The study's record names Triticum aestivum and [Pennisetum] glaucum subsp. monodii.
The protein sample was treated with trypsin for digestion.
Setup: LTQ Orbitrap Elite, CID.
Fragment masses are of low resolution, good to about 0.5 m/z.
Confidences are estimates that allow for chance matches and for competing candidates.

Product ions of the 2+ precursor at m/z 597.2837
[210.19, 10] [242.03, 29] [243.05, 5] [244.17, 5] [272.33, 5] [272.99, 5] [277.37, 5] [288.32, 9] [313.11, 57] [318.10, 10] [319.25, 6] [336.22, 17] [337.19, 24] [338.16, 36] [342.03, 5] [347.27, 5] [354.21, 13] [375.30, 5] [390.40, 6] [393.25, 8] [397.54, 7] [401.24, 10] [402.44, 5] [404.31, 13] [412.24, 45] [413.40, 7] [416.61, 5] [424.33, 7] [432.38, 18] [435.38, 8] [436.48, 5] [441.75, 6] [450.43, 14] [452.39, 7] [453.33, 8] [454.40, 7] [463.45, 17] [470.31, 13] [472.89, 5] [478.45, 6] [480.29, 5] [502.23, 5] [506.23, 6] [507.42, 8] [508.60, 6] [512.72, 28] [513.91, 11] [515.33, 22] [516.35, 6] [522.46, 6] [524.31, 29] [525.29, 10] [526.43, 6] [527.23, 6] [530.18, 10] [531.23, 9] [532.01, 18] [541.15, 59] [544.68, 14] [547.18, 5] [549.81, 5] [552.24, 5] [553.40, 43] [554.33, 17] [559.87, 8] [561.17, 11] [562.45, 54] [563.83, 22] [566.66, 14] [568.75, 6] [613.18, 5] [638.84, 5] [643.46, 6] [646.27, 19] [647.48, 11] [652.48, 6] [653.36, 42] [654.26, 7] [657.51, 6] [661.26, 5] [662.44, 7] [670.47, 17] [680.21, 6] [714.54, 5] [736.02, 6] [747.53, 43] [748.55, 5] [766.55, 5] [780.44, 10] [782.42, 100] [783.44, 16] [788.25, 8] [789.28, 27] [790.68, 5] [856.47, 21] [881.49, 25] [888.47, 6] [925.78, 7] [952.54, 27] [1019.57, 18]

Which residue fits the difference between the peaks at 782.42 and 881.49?
A difference of 99.07 is observed; it matches valine (V), residue mass 99.07.

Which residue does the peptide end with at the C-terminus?
Residue: arginine (R).

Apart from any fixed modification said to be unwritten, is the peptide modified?
Yes, list acetylation on the N-terminus.

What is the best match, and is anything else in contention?
(+42.01)-AQAVEEWYR
Chance of being right: 99%

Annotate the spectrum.
242.03 b2
313.11 b3
338.16 y2
412.24 b4
413.40 b4 13C
524.31 y3
525.29 y3 13C
541.15 y8++ or b5
653.36 y4
654.26 y4 13C
670.47 b6
782.42 y5
783.44 y5 13C
856.47 b7
881.49 y6
952.54 y7
1019.57 b8

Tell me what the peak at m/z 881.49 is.
m/z 881.49 is identified as y6, representing the last 6 residues (VEEWYR), charge 1+.

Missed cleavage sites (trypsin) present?
It has none.